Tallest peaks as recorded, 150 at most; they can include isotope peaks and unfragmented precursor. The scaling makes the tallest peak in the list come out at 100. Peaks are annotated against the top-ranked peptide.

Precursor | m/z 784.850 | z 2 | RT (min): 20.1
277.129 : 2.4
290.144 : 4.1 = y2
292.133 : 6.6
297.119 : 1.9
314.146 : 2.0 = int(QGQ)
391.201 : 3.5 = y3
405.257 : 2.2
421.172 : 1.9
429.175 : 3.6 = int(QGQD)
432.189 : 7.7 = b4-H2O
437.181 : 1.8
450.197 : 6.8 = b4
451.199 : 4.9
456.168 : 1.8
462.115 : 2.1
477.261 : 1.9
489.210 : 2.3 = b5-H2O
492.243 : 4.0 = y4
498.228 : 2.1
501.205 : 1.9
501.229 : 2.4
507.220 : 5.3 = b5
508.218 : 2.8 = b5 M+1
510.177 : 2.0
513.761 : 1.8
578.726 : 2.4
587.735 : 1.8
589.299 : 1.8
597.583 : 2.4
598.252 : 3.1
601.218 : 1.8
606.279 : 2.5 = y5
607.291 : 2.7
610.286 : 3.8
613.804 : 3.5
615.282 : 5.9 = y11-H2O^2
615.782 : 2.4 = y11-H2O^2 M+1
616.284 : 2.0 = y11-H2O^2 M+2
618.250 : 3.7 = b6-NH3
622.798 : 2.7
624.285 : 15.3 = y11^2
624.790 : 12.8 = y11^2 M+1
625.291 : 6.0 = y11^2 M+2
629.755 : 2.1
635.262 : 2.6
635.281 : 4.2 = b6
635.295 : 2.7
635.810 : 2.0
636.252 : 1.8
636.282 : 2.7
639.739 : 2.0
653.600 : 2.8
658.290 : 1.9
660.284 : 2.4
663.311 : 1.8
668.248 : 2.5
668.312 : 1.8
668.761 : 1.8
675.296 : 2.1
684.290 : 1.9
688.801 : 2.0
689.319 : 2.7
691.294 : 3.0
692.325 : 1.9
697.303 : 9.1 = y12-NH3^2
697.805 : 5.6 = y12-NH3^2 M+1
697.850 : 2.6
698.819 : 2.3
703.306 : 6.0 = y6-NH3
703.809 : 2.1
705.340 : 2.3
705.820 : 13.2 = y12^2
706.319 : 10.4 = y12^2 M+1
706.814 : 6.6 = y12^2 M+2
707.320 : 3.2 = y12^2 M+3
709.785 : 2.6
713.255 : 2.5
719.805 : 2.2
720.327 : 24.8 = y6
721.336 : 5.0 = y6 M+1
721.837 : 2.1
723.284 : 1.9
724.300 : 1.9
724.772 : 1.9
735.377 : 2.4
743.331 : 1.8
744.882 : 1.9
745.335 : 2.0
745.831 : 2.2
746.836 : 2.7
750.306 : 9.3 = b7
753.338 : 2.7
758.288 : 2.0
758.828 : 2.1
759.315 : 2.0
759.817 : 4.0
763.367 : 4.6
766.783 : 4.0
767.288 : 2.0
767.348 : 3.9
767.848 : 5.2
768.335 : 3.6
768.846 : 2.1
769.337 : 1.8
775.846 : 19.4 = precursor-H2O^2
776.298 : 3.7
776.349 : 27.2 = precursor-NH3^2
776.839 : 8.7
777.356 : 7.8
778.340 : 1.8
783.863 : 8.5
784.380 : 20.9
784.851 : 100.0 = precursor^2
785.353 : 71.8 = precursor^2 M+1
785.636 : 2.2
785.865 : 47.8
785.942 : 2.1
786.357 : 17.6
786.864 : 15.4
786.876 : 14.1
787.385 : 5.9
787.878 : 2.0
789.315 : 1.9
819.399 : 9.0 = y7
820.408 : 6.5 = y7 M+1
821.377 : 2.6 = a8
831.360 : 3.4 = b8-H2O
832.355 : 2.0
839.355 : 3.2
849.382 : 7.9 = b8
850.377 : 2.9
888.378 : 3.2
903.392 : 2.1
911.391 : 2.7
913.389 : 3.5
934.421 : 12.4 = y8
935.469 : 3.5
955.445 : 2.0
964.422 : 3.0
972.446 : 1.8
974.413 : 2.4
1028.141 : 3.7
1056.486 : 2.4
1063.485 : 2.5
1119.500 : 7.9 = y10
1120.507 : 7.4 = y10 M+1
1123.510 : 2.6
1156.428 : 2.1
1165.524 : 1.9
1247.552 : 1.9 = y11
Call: GTYQGQDVNNTTDR [near certain, 99%]
Formula: C62H97N21O27
Theoretical neutral mass: 1567.6863 Da
Explained intensity: 54%
Bond coverage: 11 of 13
Order not fixed by the main ion series: G1-T2, D13-R14

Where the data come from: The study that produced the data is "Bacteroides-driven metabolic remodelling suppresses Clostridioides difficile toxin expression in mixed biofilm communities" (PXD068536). Organism(s): Phocaeicola dorei CL02T00C15. Sample details: strain: CL02T00C15; medium: SAB+ broth. Proteolysis: trypsin. The data come from timsTOF Pro.